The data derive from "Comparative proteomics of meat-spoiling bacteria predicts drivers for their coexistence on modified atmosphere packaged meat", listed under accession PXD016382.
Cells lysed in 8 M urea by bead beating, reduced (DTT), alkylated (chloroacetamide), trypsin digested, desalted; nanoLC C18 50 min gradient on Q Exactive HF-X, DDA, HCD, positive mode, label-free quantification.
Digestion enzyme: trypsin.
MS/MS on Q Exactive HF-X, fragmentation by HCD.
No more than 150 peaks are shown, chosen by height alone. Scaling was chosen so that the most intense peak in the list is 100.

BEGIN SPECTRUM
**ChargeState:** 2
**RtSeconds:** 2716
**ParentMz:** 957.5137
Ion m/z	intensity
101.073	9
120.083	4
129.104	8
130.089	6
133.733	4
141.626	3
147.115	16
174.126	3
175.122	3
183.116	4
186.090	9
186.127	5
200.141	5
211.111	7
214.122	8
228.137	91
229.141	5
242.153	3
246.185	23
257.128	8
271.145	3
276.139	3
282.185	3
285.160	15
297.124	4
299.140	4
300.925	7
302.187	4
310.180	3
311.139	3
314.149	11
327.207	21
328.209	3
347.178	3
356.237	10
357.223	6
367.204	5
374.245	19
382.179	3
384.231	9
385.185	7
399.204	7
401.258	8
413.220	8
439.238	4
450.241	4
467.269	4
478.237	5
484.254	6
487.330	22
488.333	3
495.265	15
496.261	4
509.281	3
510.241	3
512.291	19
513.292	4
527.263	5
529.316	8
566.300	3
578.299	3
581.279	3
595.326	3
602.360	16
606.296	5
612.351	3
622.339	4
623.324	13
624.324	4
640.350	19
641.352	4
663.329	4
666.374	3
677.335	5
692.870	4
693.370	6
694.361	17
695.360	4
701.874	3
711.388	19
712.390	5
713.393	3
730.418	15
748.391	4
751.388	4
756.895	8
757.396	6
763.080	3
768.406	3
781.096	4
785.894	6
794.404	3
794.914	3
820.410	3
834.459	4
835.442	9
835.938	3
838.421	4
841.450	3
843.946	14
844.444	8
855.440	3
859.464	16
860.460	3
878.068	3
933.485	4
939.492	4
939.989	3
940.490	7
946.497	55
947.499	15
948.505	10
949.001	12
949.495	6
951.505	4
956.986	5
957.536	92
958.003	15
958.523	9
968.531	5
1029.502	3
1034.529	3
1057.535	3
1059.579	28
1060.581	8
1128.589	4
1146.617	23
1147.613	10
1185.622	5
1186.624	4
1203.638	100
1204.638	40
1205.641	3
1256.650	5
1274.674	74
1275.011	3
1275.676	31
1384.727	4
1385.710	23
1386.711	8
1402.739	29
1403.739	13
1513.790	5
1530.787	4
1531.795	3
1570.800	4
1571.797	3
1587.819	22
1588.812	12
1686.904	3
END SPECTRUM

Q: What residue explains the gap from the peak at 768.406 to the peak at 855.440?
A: The separation is 87.034, consistent with serine (S) at residue mass 87.032.

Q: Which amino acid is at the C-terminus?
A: Lysine, written K.

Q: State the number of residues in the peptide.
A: 18 residues in total.

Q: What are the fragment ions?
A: 147.115 (y1 +K), 246.185 (y2 +V), 374.245 (y3 +Q), 487.330 (y4 +L), 602.360 (y5 +D), 730.418 (y6 +Q), 859.464 (y7 +E), 946.497 (y8 +S), 1059.579 (y9 +L), 1146.617 (y10 +S), 1203.638 (y11 +G), 1274.674 (y12 +A), 1402.739 (y13 +Q), 701.874 (y13^2), 1530.787 (y14 +Q), 1587.819 (y15 +G), 843.946 (y16^2 +V), 228.137 (b2 +LN), 327.207 (b3 +V), 384.231 (b4 +G), 512.291 (b5 +Q), 640.350 (b6 +Q), 711.388 (b7 +A), 768.406 (b8 +G), 855.440 (b9 +S), 968.531 (b10 +L), 129.104 (y1-H2O), 130.089 (y1-NH3), 356.237 (y3-H2O), 841.450 (y7-H2O), 1185.622 (y11-H2O), 1384.727 (y13-H2O), 1385.710 (y13-NH3), 692.870 (y13-H2O^2), 756.895 (y14-H2O^2), 1570.800 (y15-NH3), 785.894 (y15-NH3^2), 835.442 (y16-NH3^2), 211.111 (b2-NH3), 310.180 (b3-NH3), 367.204 (b4-NH3), 495.265 (b5-NH3), 622.339 (b6-H2O), 623.324 (b6-NH3), 694.361 (b7-NH3), 751.388 (b8-NH3), 838.421 (b9-NH3), 951.505 (b10-NH3), 200.141 (a2), 612.351 (a6), 949.001 (p-NH3^2), 186.090 (internal GQ), 186.127 (internal NV-CO), 214.122 (internal NV), 242.153 (internal LQ), 257.128 (internal QQ), 271.145 (internal NVG), 285.160 (internal VGQ), 314.149 (internal GQQ), 385.185 (internal GQQA), 399.204 (internal NVGQ), 413.220 (internal VGQQ), 101.073 (imm. Q), 229.141 (b2 M+1), 328.209 (b3 M+1), 488.333 (y4 M+1), 513.292 (b5 M+1), 624.324 (b6-NH3 M+1), 641.352 (b6 M+1), 693.370 (y13-H2O^2 M+1), 695.360 (b7-NH3 M+1), 712.390 (b7 M+1), 713.393 (b7 M+2), 757.396 (y14-H2O^2 M+1), 835.938 (y16-NH3^2 M+1), 844.444 (y16^2 M+1), 860.460 (y7 M+1), 947.499 (y8 M+1), 948.505 (y8 M+2), 949.495 (p-NH3^2 M+1), 1060.581 (y9 M+1), 1147.613 (y10 M+1), 1186.624 (y11-H2O M+1), 1204.638 (y11 M+1), 1205.641 (y11 M+2), 1275.676 (y12 M+1), 1386.711 (y13-NH3 M+1), 1403.739 (y13 M+1), 1531.795 (y14 M+1), 1571.797 (y15-NH3 M+1), 1588.812 (y15 M+1)

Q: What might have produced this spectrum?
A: LNVGQQAGSLSEQDLQVK [very high]